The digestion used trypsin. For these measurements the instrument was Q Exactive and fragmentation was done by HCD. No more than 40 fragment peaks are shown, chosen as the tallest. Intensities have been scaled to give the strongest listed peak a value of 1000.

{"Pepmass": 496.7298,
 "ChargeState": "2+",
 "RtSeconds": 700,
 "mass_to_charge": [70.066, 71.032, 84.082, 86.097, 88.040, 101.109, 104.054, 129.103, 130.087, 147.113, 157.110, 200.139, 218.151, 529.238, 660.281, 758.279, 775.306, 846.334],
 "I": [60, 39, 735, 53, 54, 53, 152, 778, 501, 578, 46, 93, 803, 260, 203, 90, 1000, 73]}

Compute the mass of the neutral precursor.
Computed: 991.445 Da. Method: (m/z − 1.00728) × 2.

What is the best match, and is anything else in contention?
RNEEMDAK
Match confidence: very strong, 99%

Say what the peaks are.
775.31 b6; 218.15 y2; 129.10 y1-H2O; 84.08 imm K-NH3; 147.11 y1; 130.09 y1-NH3; 529.24 b4; 660.28 b5; 104.05 imm M; 200.14 y2-H2O; 758.28 b6-NH3; 88.04 imm D; 101.11 imm K

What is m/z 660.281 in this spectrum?
m/z 660.281 represents b5, namely the first 5 residues (RNEEM), charge 1+.

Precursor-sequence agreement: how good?
The theoretical m/z is 496.7269, which gives an error of +5.8 ppm.

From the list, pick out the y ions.
y1 and y2.